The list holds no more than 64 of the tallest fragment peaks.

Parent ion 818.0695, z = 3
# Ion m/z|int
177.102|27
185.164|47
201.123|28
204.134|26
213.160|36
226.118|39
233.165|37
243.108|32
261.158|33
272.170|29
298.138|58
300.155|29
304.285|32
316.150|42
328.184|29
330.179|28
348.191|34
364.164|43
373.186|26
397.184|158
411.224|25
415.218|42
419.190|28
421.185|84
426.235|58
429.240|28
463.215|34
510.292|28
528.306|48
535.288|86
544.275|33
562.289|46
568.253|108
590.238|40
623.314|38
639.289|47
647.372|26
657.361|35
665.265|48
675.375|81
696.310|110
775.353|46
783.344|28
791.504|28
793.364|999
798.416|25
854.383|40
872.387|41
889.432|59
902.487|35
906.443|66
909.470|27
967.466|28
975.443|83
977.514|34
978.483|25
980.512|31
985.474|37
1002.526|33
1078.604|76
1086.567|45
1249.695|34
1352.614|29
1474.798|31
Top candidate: VLDSLFPTVQGGTC(+57.02)AIPGAFGC(+57.02)GK
How sure: 0.99
Mods: carbamidomethylation on C14 and carbamidomethylation on C22 | Error: -2.4 ppm | Protein: H(+)-transporting two-sector ATPase (TGGT1_256970, S7WF08) | Precursor neutral mass: 2451.187 Da | Stretches of unproven order: V1-L2, P7-Q10, G11-A15, G23-K24
Fragment ions: 204.134 = y(2), 364.164 = y(3), 421.185 = y(4), 568.253 = y(5), 639.289 = y(6), 696.310 = y(7), 793.364 = y(8), 397.184 = y(8)²⁺, 906.443 = y(9), 1352.614 = y(14), 889.432 = y(18)²⁺, 213.160 = b(2), 328.184 = b(3), 415.218 = b(4), 528.306 = b(5), 675.375 = b(6), 510.292 = b(5)-H2O, 657.361 = b(6)-H2O, 185.164 = a(2), 647.372 = a(6), 201.123 = int SL, 226.118 = int PGA, 233.165 = int LF-CO, 243.108 = int QGG, 261.158 = int LF, 298.138 = int LDS-H2O, 316.150 = int LDS, 330.179 = int SLF-H2O, 348.191 = int SLF, 373.186 = int PGAF, 426.235 = int PTVQ, 463.215 = int DSLF, 590.238 = int PGAFGC(+57.02)

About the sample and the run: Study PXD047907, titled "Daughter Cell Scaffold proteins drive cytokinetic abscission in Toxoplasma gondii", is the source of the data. This sample is of Toxoplasma gondii GT1 origin. Enzyme used for proteolysis: trypsin. Acquisition instrument: Q Exactive.